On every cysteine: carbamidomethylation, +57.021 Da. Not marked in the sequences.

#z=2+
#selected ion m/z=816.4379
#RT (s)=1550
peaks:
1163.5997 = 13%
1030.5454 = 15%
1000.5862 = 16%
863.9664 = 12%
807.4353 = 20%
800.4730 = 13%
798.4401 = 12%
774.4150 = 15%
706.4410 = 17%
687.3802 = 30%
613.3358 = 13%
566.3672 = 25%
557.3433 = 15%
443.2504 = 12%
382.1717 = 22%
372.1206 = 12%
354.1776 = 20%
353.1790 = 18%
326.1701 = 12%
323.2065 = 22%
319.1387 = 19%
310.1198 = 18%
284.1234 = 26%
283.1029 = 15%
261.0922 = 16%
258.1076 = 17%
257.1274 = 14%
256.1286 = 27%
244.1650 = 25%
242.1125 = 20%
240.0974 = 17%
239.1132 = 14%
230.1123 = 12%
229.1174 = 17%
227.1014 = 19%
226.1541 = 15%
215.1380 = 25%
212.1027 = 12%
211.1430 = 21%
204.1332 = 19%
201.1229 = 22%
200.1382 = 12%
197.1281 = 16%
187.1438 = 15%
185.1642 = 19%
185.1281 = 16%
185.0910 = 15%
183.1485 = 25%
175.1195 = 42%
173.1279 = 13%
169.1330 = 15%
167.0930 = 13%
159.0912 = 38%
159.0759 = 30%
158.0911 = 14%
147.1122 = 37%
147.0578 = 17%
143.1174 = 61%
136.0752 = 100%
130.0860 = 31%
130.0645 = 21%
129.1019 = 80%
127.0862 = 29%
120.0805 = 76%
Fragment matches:
  120.0805 immonium F
  129.1019 y1-H2O
  130.0860 y1-NH3
  147.1122 y1
  239.1132 b2-H2O
  240.0974 b2-NH3
  257.1274 b2
  353.1790 b3-NH3
  774.4150 y7
  807.4353 p-H2O++
  1163.5997 y10
Putative IDs:
- QQIVEFILQNSGQK (confidence 90%)
Modifications: none; Monoisotopic mass: 1630.8679 Da; Mass error: -4.1 ppm; Intensity explained: 23%; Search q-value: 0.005; Neutral mass: 1630.861 Da; Order not fixed by the main ion series: I3-V4, E5-I7, L8-Q13

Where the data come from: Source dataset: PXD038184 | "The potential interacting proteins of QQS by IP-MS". Organism: Arabidopsis thaliana. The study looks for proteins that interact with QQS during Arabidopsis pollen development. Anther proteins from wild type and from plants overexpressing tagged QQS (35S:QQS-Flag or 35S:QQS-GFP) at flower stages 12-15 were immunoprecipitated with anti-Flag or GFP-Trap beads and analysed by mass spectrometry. The sample: material: anthers; time: flower stage 12-15; extract: immunoprecipitate. The digestion used trypsin. Peptides were fragmented with HCD and the spectra were recorded on LTQ.